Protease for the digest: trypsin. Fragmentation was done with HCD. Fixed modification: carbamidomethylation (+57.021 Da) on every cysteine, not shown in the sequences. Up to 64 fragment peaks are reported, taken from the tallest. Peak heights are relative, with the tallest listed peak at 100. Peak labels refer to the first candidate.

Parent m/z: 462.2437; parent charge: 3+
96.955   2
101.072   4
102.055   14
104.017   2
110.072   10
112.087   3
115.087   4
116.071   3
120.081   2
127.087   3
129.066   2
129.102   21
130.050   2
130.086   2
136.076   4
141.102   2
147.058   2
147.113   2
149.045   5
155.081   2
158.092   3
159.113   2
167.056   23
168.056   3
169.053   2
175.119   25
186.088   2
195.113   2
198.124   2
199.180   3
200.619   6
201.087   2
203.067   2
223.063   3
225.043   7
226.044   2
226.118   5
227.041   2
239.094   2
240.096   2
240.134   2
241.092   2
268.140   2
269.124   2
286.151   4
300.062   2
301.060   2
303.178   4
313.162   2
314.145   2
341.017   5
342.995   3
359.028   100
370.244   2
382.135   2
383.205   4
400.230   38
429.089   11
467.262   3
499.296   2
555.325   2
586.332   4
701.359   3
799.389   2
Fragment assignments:
- y1, 175.119
- y2, 303.178
- y3, 400.230
- y3^2, 200.619
- y4, 499.296
- y5, 586.332
- y6, 701.359
- b3, 370.244
- b5, 555.325
- b7, 799.389
- y1-NH3, 158.092
- y2-NH3, 286.151
- y3-NH3, 383.205
- b4-NH3, 467.262
- int. QNA, 314.145
- imm(Q), 101.072
- imm(E), 102.055
- imm(R-NH3), 112.087
Leading candidate: KIQNAEDSVPQR
How sure: 99%
PTMs: none | Matched intensity: 32% | Backbone bonds with an ion: 8 of 11 | Order not fixed by the main ion series: K1-Q3, N4-A5